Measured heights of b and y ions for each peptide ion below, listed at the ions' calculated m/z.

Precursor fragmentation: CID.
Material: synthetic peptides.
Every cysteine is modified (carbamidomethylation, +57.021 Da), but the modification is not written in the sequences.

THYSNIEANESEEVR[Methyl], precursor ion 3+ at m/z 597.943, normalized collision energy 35
189.1346 11 y1
239.1139 5 b2
288.2030 17 y2
317.1638 4 y5++
358.6718 10 b6++
381.6851 4 y6++
402.1772 3 b3
417.2456 25 y3
423.1931 28 b7++
438.7065 12 y7++
458.7116 25 b8++
474.2251 25 y8++
489.2092 2 b4
515.7331 15 b9++
538.7463 9 y9++
546.2882 40 y4
580.2543 100 b10++
603.2521 7 b5
623.7704 13 b11++
633.3203 95 y5
688.2917 15 b12++
716.3362 27 b6
752.8130 20 b13++
762.3629 20 y6
777.3575 2 y13++
802.3472 41 b14++
845.3788 29 b7
845.8870 17 y14++
876.4058 20 y7
916.4159 17 b8
947.4429 13 y8
1030.4589 4 b9
1076.4855 2 y9
1159.5015 2 b10

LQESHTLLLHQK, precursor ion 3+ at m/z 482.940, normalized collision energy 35
242.1499 13 b2
275.1714 2 y2
319.7029 1 y5++
348.6692 2 b6++
371.1925 2 b3
405.2112 2 b7++
412.2303 4 y3
426.7687 4 y7++
461.7533 2 b8++
495.2982 3 y8++
525.3143 7 y4
538.8142 7 y9++
586.8248 5 b10++
595.2834 7 b5
603.3355 100 y10++
638.3984 8 y5
650.8541 6 b11++
667.3647 24 y11++
751.4825 3 y6
809.4152 2 b7
852.5302 2 y7
922.4993 1 b8

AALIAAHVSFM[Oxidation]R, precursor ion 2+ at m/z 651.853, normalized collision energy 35
256.1656 32 b3
369.2496 14 b4
374.2292 7 b8++
396.6947 14 y6++
432.2133 11 y7++
440.2867 18 b5
467.7318 39 y8++
469.2228 14 y3
491.2794 4 b10++
511.3239 18 b6
524.2739 50 y9++
556.2548 86 y4
564.7972 7 b11++
580.8159 50 y10++
616.3344 18 y11++
655.3232 7 y5
747.4512 50 b8
792.3821 100 y6
834.4832 14 b9
863.4193 71 y7
934.4564 96 y8
1047.5404 14 y9
1128.5870 21 b11

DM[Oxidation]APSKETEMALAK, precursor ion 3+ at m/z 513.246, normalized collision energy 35
201.6392 2 y4++
218.1499 2 y2
263.0696 16 b2
331.2340 2 y3
334.1067 10 b3
382.2046 3 y7++
388.1682 3 b7++
402.2711 5 y4
438.6920 5 b8++
446.7259 2 y8++
503.2133 1 b9++
533.3116 8 y5
554.2894 2 y10++
568.7336 2 b10++
602.8157 44 y11++
604.2521 6 b11++
638.3343 100 y12++
646.2865 14 b6
660.7941 2 b12++
662.3542 10 y6
696.3127 4 b13++
763.4019 3 y7
775.3291 2 b7
892.4445 2 y8

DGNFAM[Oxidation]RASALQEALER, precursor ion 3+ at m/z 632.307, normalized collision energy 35
287.0986 7 b3
304.1616 17 y2
373.1956 12 y6++
404.6740 2 b7++
417.2456 34 y3
429.7376 9 y7++
434.1670 9 b4
440.1925 7 b8++
465.2562 7 y8++
483.7085 16 b9++
488.2827 59 y4
505.2041 9 b5
508.7722 11 y9++
519.2271 32 b10++
544.2908 12 y10++
575.7691 64 b11++
617.3253 80 y5
622.3413 9 y11++
639.7984 29 b12++
652.2396 6 b6
695.8590 30 y12++
704.3197 74 b13++
731.3776 58 y13++
739.8383 33 b14++
745.3839 100 y6
796.3803 62 b15++
804.9117 38 y14++
808.3406 4 b7
858.4680 24 y7
860.9016 22 b16++
861.9332 29 y15++
879.3777 7 b8
890.4440 3 y16++
929.5051 14 y8
966.4098 10 b9
1016.5371 8 y9
1037.4469 26 b10
1150.5310 11 b11

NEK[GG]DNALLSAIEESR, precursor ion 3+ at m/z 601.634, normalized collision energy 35
243.6190 1 b3++
244.0928 3 b2
262.1510 9 y2
317.1638 4 y5++
352.6823 1 y6++
391.1936 21 y3
393.6725 2 b6++
396.1983 8 y7++
450.2145 11 b7++
452.7404 15 y8++
486.2307 4 b3
506.7565 30 b8++
509.2824 2 y9++
520.2361 66 y4
544.8010 3 y10++
550.2725 20 b9++
585.7911 39 b10++
633.3203 100 y5
642.3331 42 b11++
659.3359 1 y12++
704.3574 26 y6
706.8544 18 b12++
715.3005 3 b5
771.3757 30 b13++
780.4048 8 y13++
786.3376 9 b6
791.3893 51 y7
814.8917 7 b14++
899.4218 18 b7
904.4734 16 y8
1012.5058 7 b8
1170.5750 3 b10

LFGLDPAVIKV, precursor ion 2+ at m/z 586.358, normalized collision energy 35
246.1812 25 y2
261.1598 26 b2
313.7154 15 y6++
318.1812 8 b3
359.2653 13 y3
427.7709 100 y8++
431.2653 6 b4
456.2816 15 y9++
458.3337 2 y4
527.8184 28 b10++
529.8159 42 y10++
546.2922 40 b5
626.4236 51 y6
714.3821 2 b7
741.4505 25 y7
813.4505 21 b8
854.5346 4 y8
911.5560 83 y9
926.5346 58 b9
1054.6295 2 b10

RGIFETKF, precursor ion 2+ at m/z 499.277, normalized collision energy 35
166.0863 11 y1
294.1812 11 y2
327.2139 4 b3
352.6899 1 b6++
392.7156 1 y6++
395.2289 38 y3
416.7374 12 b7++
474.2823 12 b4
524.2715 1 y4
603.3250 92 b5
671.3399 1 y5
704.3726 100 b6
832.4676 32 b7

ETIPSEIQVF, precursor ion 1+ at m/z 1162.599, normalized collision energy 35
393.2133 2 y3
506.2973 3 y4
657.3090 5 b6
770.3931 10 b7
819.4247 100 y7
898.4517 12 b8
932.5088 14 y8
997.5201 52 b9

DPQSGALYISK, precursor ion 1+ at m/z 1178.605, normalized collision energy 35
510.2922 4 y4
556.2361 2 b6
623.3763 3 y5
669.3203 6 b7
751.4349 2 y7
832.3835 16 b8
838.4669 6 y8
945.4677 16 b9
966.5255 3 y9
1032.4996 4 b10
1063.5782 100 y10

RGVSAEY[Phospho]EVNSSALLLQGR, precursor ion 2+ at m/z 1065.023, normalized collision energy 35
313.1983 10 b3
360.1990 25 y3
400.2303 21 b4
471.2674 19 b5
472.7798 4 y9++
473.2831 71 y4
529.8013 1 y10++
536.2289 5 b9++
579.3355 2 y11++
586.3671 77 y5
593.2504 6 b10++
600.3100 82 b6
636.7665 3 b11++
643.8568 5 y12++
680.2825 6 b12++
699.4512 77 y6
715.8010 7 b13++
765.3716 3 y13++
770.4883 65 y7
772.3431 12 b14++
828.8851 10 b15++
829.8929 24 y14++
843.3397 30 b7
857.5203 51 y8
865.4114 8 y15++
885.4271 15 b16++
908.9275 14 y16++
944.5524 97 y9
949.4564 14 b17++
958.4617 11 y17++
972.3823 100 b8
977.9672 12 b18++
986.9724 9 y18++
1058.5953 26 y10
1071.4507 20 b9
1157.6637 98 y11
1185.4937 75 b10
1272.5256 17 b11
1286.7063 31 y12
1359.5576 11 b12
1430.5947 20 b13
1529.7360 71 y13
1543.6788 76 b14
1656.7629 75 b15
1658.7786 32 y14
1729.8157 39 y15
1769.8469 59 b16
1816.8477 88 y16
1897.9055 36 b17
1915.9161 34 y17
1954.9270 22 b18
1972.9376 25 y18